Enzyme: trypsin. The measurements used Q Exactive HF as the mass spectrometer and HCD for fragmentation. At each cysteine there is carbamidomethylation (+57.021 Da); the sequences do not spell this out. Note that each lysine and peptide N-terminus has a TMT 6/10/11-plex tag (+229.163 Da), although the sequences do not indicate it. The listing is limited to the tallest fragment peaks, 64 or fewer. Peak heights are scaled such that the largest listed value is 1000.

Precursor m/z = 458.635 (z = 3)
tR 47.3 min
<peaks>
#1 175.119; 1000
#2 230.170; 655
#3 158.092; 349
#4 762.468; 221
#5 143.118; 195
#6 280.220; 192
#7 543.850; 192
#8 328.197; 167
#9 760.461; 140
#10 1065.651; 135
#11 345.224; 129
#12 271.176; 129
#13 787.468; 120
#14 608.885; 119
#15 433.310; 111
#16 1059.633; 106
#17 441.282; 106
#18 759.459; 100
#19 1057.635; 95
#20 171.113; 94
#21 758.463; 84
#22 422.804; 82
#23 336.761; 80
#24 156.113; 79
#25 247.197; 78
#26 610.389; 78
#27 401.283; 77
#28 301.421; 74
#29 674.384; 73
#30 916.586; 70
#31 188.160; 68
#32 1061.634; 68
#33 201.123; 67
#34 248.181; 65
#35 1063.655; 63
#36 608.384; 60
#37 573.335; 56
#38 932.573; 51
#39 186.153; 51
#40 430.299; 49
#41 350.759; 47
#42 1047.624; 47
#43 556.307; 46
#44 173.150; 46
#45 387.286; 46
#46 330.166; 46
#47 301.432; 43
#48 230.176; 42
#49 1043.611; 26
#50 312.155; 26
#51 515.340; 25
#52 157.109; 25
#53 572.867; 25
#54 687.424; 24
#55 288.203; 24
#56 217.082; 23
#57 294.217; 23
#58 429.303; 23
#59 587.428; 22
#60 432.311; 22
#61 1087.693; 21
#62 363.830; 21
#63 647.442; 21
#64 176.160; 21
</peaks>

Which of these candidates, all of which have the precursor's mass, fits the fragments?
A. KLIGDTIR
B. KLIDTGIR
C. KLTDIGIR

Candidate C, KLTDIGIR. How many b and y ions match? 8 for A, 10 for B and 13 for C.

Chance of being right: 99%
Annotated peaks: {"143.118": "internal IG-CO", "157.109": "y1-H2O", "158.092": "y1-NH3", "171.113": "internal IG", "175.119": "y1", "217.082": "internal TD", "230.170": "intact tag", "271.176": "y2-NH3", "288.203": "y2", "294.217": "b1++", "312.155": "internal LTD-H2O", "328.197": "y3-NH3", "330.166": "internal LTD", "345.224": "y3", "350.759": "b2++", "401.283": "b3++", "441.282": "y4-NH3", "515.340": "b5++", "543.850": "b6++", "556.307": "y5-NH3", "573.335": "y5", "587.428": "b1", "674.384": "y6", "787.468": "y7", "916.586": "b4"}